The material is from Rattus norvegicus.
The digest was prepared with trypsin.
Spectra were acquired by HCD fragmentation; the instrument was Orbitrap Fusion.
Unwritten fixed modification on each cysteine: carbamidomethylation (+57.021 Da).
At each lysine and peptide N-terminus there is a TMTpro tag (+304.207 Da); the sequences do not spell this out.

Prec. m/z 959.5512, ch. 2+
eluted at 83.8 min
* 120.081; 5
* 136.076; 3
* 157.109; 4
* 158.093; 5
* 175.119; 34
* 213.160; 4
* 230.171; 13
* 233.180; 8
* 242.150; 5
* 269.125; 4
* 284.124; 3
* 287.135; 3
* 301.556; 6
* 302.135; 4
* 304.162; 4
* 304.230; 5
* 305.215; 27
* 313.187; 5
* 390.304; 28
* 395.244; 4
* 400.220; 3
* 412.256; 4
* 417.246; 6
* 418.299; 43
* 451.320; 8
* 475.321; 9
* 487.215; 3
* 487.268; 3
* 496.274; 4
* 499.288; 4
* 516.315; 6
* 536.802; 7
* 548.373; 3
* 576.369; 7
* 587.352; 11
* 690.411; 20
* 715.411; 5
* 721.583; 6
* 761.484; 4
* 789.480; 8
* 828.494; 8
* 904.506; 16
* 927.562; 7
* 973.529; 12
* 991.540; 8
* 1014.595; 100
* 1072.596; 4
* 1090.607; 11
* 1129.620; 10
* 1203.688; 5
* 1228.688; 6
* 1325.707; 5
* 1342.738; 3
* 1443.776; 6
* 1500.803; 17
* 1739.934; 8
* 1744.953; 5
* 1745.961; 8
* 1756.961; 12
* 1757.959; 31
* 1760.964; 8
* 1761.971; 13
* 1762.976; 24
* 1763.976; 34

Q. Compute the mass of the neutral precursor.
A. Applying (m/z − 1.00728) × 2 yields 1917.088 Da.

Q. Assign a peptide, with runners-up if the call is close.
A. LGTNVDSVLQAVIER
Est. probability: 99%
Also possible: none

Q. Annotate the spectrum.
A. 1014.595 -> y9, 418.299 -> b1, 175.119 -> y1, 390.304 -> a1, 305.215 -> whole tag, 690.411 -> b4, 1500.803 -> y14, 904.506 -> b6, 973.529 -> b7-H2O, 1090.607 -> b8, 587.352 -> y5, 1129.620 -> y10, 475.321 -> b2, 991.540 -> b7, 828.494 -> y7, 789.480 -> b5, 927.562 -> y8, 576.369 -> b3, 516.315 -> y4, 1228.688 -> y11, 1443.776 -> y13, 417.246 -> y3, 158.093 -> y1-NH3, 715.411 -> y6, 1203.688 -> b9, 242.150 -> int LQ, 1325.707 -> y12-NH3, 313.187 -> int LQA, 761.484 -> a5, 1072.596 -> b8-H2O, 499.288 -> y4-NH3, 302.135 -> int VDS, 412.256 -> int VLQA, 157.109 -> y1-H2O, 304.162 -> y2, 213.160 -> int VL, 548.373 -> a3, 284.124 -> int VDS-H2O, 287.135 -> y2-NH3, 400.220 -> y3-NH3, 1342.738 -> y12

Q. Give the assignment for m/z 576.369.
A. Ion b3 is the peak at m/z 576.369: the first 3 residues (LGT), charge 1+.